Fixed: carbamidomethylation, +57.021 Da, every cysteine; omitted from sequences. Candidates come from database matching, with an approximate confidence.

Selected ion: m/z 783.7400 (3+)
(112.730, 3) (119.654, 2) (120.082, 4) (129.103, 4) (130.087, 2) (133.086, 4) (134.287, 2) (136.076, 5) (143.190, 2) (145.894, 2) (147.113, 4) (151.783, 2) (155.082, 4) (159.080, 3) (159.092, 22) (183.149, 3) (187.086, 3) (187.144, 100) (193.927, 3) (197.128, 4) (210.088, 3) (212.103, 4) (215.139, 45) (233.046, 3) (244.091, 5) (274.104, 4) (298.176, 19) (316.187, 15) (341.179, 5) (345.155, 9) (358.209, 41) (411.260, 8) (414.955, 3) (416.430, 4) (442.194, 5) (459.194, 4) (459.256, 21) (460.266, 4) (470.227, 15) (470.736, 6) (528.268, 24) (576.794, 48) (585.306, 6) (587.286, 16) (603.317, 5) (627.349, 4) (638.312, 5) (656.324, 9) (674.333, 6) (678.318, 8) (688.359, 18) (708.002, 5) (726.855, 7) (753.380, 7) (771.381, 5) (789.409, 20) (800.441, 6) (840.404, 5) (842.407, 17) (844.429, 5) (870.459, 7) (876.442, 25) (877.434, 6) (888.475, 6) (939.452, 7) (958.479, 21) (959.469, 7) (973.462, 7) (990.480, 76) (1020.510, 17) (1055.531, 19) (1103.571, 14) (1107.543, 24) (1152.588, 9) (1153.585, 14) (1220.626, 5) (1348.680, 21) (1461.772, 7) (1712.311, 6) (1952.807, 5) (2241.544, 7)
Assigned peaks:
mz,ion
147.113,y1 +K
358.209,y3 +PN
459.256,y4 +T
688.359,y6 +TQ
876.442,y8 +ST
990.480,y9 +N
1103.571,y10 +L
1348.680,y13 +GST
1461.772,y14 +I
215.139,b2 +TI
316.187,b3 +T
789.409,b8
888.475,b9 +V
129.103,y1-H2O
130.087,y1-NH3
341.179,y3-NH3
973.462,y9-NH3
844.429,y17-NH3(2+)
197.128,b2-H2O
298.176,b3-H2O
411.260,b4-H2O
771.381,b8-H2O
870.459,b9-H2O
187.144,a2
212.103,internal PN
274.104,internal ESG
Candidates: {"TITISESGVIGSTLNSTTQTPNK": 0.99}
Modifications: none
Elemental formula: C98H169N27O39
Monoisotopic mass: 2348.2071 Da
Backbone bonds with an ion: 12 of 22
Source protein: Protein lin-54 homolog (LIN54, Q6MZP7)
Protein positions: 284-306
Taxon: Homo sapiens
Measured neutral mass: 2348.198 Da

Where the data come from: Organism of origin: Homo sapiens. The enzyme used for digestion was trypsin. These are HCD spectra.